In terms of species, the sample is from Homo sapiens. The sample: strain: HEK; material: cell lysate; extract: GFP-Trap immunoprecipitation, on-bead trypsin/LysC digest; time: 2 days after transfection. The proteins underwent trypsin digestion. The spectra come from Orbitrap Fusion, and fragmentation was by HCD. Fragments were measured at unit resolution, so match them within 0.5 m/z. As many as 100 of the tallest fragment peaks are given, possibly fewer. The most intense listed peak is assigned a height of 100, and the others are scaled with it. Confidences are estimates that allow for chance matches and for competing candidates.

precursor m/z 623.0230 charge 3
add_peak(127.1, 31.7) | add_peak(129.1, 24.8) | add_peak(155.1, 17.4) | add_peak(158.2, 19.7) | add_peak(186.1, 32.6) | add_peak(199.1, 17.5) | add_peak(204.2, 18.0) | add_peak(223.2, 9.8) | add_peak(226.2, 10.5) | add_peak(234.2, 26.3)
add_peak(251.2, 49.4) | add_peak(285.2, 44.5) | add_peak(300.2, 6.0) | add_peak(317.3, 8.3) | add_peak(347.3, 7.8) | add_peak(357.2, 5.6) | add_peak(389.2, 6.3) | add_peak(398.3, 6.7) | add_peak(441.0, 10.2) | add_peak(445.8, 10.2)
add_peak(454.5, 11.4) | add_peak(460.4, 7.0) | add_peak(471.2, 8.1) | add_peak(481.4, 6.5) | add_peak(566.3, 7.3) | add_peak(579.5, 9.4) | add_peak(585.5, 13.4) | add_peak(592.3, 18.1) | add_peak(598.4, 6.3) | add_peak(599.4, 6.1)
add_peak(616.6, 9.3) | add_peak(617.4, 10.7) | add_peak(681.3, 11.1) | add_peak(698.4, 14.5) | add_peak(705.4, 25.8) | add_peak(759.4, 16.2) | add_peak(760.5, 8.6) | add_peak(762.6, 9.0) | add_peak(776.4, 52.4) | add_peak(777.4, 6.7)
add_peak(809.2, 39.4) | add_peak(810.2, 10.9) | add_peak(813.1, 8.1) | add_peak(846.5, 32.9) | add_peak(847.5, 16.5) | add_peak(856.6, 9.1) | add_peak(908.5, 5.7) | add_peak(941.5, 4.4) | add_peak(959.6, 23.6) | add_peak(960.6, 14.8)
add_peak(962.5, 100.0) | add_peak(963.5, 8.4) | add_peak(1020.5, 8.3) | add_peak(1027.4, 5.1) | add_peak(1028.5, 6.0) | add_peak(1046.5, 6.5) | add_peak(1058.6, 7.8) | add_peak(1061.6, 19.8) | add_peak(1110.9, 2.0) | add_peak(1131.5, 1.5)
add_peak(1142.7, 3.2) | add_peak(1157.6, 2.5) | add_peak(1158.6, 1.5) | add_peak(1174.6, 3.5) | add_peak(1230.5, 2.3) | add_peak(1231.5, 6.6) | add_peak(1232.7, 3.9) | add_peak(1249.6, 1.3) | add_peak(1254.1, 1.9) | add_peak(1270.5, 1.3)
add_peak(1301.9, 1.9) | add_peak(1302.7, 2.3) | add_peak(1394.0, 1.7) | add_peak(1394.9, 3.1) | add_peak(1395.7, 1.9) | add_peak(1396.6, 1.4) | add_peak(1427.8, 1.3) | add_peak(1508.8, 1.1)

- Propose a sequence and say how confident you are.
  LHSEVDKVLSGLEILSK
Estimated probability: 99%

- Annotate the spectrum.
  251.2: b2
809.2: y15++
846.5: y8
234.2: y2
129.1: y1-H2O
959.6: y9
847.5: y8 M+1
759.4: y7
960.6: y9 M+1
681.3: b6
445.8: b8-H2O++
223.2: a2
760.5: y7 M+1
471.2: y9-H2O++
1058.6: y10
347.3: y3
566.3: b5
460.4: y4
389.2: b11+++
908.5: b8
941.5: y9-H2O

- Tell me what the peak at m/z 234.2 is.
  m/z 234.2 represents y2, namely the last 2 residues (SK), charge 1+.

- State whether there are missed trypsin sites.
  1, C-terminal to K7.